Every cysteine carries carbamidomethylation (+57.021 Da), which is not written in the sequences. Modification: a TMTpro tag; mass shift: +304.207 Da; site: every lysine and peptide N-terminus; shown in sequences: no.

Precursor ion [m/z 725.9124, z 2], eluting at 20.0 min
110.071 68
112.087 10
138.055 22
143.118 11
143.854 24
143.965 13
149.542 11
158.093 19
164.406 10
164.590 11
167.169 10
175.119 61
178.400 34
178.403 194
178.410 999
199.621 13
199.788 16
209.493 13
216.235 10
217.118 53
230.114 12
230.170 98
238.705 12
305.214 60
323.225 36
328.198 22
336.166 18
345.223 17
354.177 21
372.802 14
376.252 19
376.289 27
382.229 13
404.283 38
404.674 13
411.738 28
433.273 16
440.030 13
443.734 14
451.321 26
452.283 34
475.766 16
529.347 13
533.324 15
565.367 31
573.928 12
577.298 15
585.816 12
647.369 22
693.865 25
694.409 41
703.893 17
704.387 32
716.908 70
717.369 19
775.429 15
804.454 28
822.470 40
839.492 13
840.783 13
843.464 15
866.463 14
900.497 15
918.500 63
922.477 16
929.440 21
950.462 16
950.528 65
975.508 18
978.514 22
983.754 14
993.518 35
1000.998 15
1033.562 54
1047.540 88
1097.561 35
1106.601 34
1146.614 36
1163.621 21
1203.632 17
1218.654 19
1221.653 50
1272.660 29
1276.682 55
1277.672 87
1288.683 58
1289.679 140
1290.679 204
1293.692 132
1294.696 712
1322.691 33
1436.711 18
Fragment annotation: y1 +R at 175.119, y3 +GI at 345.223, y5 +AI at 529.347, y8 +SST at 804.454, y9 +N at 918.500, y10 +E at 1047.540, b1 +V at 404.283, b2 +E at 533.324, b3 +N at 647.369, b6 +SST at 922.477, b7 +A at 993.518, b8 +I at 1106.601, b9 +G at 1163.621, y1-NH3 at 158.093, y3-NH3 at 328.198, y9-H2O at 900.497, b4-NH3 at 717.369, b7-H2O at 975.508, a1 at 376.289, prec-H2O++ at 716.908, R-NH3 immonium at 112.087, cleaved tag at 305.214
Proposed peptides:
  VENSSTAIGIR - 0.95
Chemical formula: C55[13C]7H108N16[15N]2O21
Monoisotopic mass: 1449.8112 Da
Explained intensity: 15%
Bonds covered: 8 of 10
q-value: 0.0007
From protein: Proteasome subunit alpha type-3 (PSMA3, P25788)
Precursor neutral mass: 1449.810 Da
Order not fixed by the main ion series: S4-T6

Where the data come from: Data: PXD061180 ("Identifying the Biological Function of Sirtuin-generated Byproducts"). Species sampled: Homo sapiens. Sample details: strain: HCT116; material: cell lysate; extract: soluble fraction after 48-58 °C heat gradient; multiplexed treatments: water control, O-acetyl-ADP-ribose, ADP-ribose, nicotinamide, NAD, AMP (1 mM each). Digestion enzyme: trypsin. Data were collected with HCD fragmentation on Orbitrap Fusion Lumos.